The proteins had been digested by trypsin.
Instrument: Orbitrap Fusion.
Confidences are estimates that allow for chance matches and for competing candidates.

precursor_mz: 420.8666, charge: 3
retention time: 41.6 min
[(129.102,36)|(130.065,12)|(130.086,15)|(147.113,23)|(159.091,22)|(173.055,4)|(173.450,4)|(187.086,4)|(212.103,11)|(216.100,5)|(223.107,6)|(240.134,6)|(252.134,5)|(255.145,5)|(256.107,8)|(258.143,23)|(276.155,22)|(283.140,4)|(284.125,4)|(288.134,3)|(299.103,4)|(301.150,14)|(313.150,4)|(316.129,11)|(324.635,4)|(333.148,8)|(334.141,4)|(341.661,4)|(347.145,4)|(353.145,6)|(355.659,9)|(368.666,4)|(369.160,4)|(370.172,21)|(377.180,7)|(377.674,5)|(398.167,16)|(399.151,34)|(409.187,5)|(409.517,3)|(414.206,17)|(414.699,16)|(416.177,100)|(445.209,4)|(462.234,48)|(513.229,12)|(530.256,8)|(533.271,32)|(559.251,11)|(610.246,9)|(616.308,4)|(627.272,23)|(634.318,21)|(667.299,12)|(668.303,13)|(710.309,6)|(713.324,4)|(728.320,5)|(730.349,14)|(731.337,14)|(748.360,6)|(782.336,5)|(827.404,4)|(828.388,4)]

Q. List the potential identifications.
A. KGDDPNTAWEK
Chance of being right: 99%

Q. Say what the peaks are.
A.
m/z 129.102: y1-H2O
m/z 130.086: y1-NH3
m/z 147.113: y1
m/z 159.091: immonium W
m/z 173.055: int(GD)
m/z 212.103: int(PN)
m/z 223.107: y3-NH3²⁺
m/z 258.143: y2-H2O
m/z 276.155: y2
m/z 283.140: b3-H2O
m/z 284.125: b3-NH3
m/z 288.134: int(WE-CO)
m/z 301.150: b3
m/z 313.150: int(PNT)
m/z 316.129: int(WE)
m/z 355.659: b7-H2O²⁺
m/z 398.167: b4-H2O
m/z 399.151: b4-NH3
m/z 414.206: y7-H2O²⁺
m/z 414.699: y7-NH3²⁺
m/z 416.177: b4
m/z 445.209: y3-NH3
m/z 462.234: y3
m/z 513.229: b5
m/z 533.271: y4
m/z 610.246: b6-NH3
m/z 616.308: y5-H2O
m/z 627.272: b6
m/z 634.318: y5
m/z 710.309: b7-H2O
m/z 728.320: b7
m/z 730.349: y6-H2O
m/z 731.337: y6-NH3
m/z 748.360: y6
m/z 782.336: b8-NH3
m/z 827.404: y7-H2O
m/z 828.388: y7-NH3

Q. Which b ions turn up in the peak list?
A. b3, b4, b5, b6 and b7.